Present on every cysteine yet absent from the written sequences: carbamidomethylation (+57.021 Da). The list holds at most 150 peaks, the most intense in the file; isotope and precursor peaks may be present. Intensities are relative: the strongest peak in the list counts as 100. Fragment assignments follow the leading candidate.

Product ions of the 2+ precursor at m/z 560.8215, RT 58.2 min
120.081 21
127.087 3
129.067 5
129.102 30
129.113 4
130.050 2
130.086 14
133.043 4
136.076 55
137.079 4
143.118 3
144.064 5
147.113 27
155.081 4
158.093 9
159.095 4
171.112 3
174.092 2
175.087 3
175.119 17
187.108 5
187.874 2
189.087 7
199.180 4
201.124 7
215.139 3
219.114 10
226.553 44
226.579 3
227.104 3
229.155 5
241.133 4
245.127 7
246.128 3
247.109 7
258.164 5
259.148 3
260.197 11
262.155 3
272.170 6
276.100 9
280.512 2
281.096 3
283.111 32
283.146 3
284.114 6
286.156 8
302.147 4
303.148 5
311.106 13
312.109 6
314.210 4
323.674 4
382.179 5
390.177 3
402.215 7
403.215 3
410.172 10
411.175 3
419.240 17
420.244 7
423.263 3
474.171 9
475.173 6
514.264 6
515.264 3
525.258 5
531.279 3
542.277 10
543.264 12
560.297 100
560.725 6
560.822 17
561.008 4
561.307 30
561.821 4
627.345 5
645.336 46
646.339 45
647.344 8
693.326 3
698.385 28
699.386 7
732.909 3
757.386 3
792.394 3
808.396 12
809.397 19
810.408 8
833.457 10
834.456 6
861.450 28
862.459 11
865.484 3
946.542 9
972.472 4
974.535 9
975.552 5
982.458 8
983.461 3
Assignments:
147.113 → y1
260.197 → y2
423.263 → y3
286.156 → b2
514.264 → b4
627.345 → b5
698.385 → b6
861.450 → b7
974.535 → b8
129.102 → y1-H2O
130.086 → y1-NH3
946.542 → y8-H2O
129.113 → a1
833.457 → a7
560.822 → precursor++
136.076 → imm. Y
137.079 → imm. Y 13C
515.264 → b4 13C
699.386 → b6 13C
834.456 → a7 13C
862.459 → b7 13C
Peptide matches:
* REDLIAYLK 0.99
Monoisotopic mass: 1119.6288 Da
Error: -0.3 ppm
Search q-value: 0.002
Observed mass: 1119.628 Da
Order not fixed by the main ion series: R1-E2, D3-L4

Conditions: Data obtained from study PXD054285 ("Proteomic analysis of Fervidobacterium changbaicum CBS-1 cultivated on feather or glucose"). The origin of the sample is Fervidobacterium changbaicum. Recorded for this sample: strain: CBS-1; genome: CP026721. The sample was digested using trypsin. Note that the instrument was Orbitrap Exploris 480.